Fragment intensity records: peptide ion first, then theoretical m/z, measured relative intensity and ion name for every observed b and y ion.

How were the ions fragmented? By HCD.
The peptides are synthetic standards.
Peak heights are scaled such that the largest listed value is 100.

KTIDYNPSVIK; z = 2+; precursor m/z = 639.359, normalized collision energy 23
[
peak 147.113 / 26 (y1)
peak 230.150 / 27 (b2)
peak 260.197 / 40 (y2)
peak 343.234 / 10 (b3)
peak 359.265 / 5 (y3)
peak 458.261 / 48 (b4)
peak 460.230 / 3 (b8^2)
peak 509.764 / 3 (b9^2)
peak 524.787 / 2 (y9^2)
peak 543.350 / 26 (y5)
peak 566.306 / 3 (b10^2)
peak 575.311 / 6 (y10^2)
peak 621.324 / 10 (b5)
peak 657.393 / 19 (y6)
peak 735.367 / 11 (b6)
peak 820.456 / 60 (y7)
peak 935.483 / 42 (y8)
peak 1018.520 / 48 (b9)
peak 1048.567 / 66 (y9)
peak 1131.604 / 39 (b10)
peak 1149.615 / 100 (y10)
]

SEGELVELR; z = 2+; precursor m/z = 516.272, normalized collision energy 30
[
peak 175.119 / 5 (y1)
peak 217.082 / 47 (b2)
peak 274.103 / 13 (b3)
peak 288.203 / 14 (y2)
peak 403.146 / 8 (b4)
peak 417.246 / 22 (y3)
peak 516.230 / 6 (b5)
peak 516.314 / 40 (y4)
peak 629.398 / 42 (y5)
peak 758.441 / 10 (y6)
peak 815.462 / 100 (y7)
peak 944.505 / 2 (y8)
]

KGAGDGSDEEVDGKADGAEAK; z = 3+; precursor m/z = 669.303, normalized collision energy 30
[
peak 147.113 / 35 (y1)
peak 186.124 / 33 (b2)
peak 218.150 / 93 (y2)
peak 423.719 / 60 (y9^2)
peak 429.209 / 21 (b5)
peak 475.251 / 36 (y5)
peak 481.233 / 30 (y10^2)
peak 530.767 / 24 (y11^2)
peak 590.278 / 22 (y6)
peak 595.288 / 24 (y12^2)
peak 659.810 / 15 (y13^2)
peak 661.315 / 63 (y7)
peak 688.290 / 29 (b8)
peak 708.815 / 11 (b15^2)
peak 789.350 / 42 (y16^2)
peak 817.332 / 44 (b9)
peak 830.358 / 12 (b18^2)
peak 846.432 / 31 (y9)
peak 875.374 / 26 (y18^2)
peak 894.880 / 53 (b19^2)
peak 910.893 / 14 (y19^2)
peak 930.398 / 24 (b20^2)
peak 939.403 / 100 (y20^2)
peak 946.375 / 79 (b10)
peak 961.458 / 75 (y10)
peak 1045.443 / 24 (b11)
peak 1060.527 / 13 (y11)
peak 1160.470 / 43 (b12)
peak 1217.492 / 13 (b13)
]